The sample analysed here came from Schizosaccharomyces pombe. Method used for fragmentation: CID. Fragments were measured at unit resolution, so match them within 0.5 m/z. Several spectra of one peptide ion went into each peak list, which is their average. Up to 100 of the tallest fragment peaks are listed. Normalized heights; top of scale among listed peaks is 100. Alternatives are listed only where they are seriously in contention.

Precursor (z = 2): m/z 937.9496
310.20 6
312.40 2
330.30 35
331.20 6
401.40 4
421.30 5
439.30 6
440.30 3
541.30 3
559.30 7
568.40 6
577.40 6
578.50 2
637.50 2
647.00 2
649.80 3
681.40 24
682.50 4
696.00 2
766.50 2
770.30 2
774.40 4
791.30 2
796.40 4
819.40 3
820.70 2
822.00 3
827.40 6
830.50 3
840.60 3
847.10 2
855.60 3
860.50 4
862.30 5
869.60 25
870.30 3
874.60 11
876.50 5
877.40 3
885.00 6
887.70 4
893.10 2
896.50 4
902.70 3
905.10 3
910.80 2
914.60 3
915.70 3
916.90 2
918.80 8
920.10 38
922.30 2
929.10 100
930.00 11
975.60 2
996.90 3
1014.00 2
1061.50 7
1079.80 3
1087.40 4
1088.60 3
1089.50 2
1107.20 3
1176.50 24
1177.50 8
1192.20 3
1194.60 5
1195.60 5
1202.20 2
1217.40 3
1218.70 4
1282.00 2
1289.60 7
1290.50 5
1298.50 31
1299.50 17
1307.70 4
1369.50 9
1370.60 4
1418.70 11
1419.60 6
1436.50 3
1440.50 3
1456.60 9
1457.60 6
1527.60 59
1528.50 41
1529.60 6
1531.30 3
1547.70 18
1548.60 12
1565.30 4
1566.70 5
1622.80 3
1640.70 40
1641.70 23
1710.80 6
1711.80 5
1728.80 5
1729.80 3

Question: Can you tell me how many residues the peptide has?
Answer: Residue count: 17.

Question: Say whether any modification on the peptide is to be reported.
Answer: Negative.

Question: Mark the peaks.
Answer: 310.20 is y2, 681.40 is y5, 796.40 is y6, 1087.40 is y9, 1298.50 is y11, 649.80 is y11++, 1369.50 is y12, 1456.60 is y13, 1527.60 is y14, 1640.70 is y15, 869.60 is y16++, 1194.60 is b12, 1307.70 is b13, 1728.80 is b16, 559.30 is b6-H2O, 770.30 is b8-H2O, 827.40 is b9-H2O, 1061.50 is b11-H2O, 1176.50 is b12-H2O, 1289.60 is b13-H2O, 1418.70 is b14-H2O, 1547.70 is b15-H2O, 1710.80 is b16-H2O, 929.10 is precursor-H2O++, 682.50 is y5 M+1, 1088.60 is y9 M+1, 1195.60 is b12 M+1, 1299.50 is y11 M+1, 1370.60 is y12 M+1, 1457.60 is y13 M+1, 1528.50 is y14 M+1, 1641.70 is y15 M+1, 1729.80 is b16 M+1

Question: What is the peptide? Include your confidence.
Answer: HPLASAPNGSFDIEEYK
Confidence: secure, 99%

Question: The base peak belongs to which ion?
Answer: That's precursor-H2O++ at m/z 929.10, in other words the whole peptide after loss of water.

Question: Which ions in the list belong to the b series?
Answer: b12, b13 and b16.

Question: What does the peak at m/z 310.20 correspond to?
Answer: For m/z 310.20, the assignment is y2: the last 2 residues (YK), charge 1+.